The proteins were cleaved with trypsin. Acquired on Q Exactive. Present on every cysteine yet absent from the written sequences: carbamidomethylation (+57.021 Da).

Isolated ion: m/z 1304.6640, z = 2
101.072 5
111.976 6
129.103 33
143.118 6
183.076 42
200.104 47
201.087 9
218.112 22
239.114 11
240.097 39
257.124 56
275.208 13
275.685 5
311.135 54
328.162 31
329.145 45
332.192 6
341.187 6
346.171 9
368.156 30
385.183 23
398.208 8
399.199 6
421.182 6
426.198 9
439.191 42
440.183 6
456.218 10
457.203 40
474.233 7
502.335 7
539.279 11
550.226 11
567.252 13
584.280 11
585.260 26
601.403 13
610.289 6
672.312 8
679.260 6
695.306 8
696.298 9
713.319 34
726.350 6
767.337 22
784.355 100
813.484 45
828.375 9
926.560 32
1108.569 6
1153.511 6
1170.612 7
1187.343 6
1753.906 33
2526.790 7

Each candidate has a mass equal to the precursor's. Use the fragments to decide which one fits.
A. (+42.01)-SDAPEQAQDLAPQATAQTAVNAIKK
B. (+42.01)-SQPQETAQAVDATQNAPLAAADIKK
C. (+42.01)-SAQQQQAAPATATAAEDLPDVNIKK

Select C ((+42.01)-SAQQQQAAPATATAAEDLPDVNIKK). Count the b and y ions that match: 1 for A, 4 for B and 12 for C.

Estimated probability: 0.99
Peak identities: [(784.355, "b_7"), (257.124, "QQ internal"), (311.135, "b_3-H2O"), (200.104, "AQ internal"), (329.145, "b_3"), (813.484, "y_7"), (183.076, "b_2-H2O"), (439.191, "b_4-H2O"), (457.203, "b_4"), (713.319, "b_6"), (1753.906, "y_17"), (129.103, "y_1-H2O"), (926.560, "y_8"), (328.162, "AQQ internal"), (585.260, "b_5"), (385.183, "QQQ internal"), (767.337, "b_7-NH3"), (275.208, "y_2"), (601.403, "y_5"), (567.252, "b_5-H2O"), (539.279, "PDVNI internal"), (456.218, "AQQQ internal"), (201.087, "b_2"), (696.298, "b_6-NH3"), (426.198, "PDVN internal"), (695.306, "b_6-H2O"), (502.335, "y_4"), (399.199, "QQAA internal"), (440.183, "b_4-NH3"), (101.072, "imm. Q")]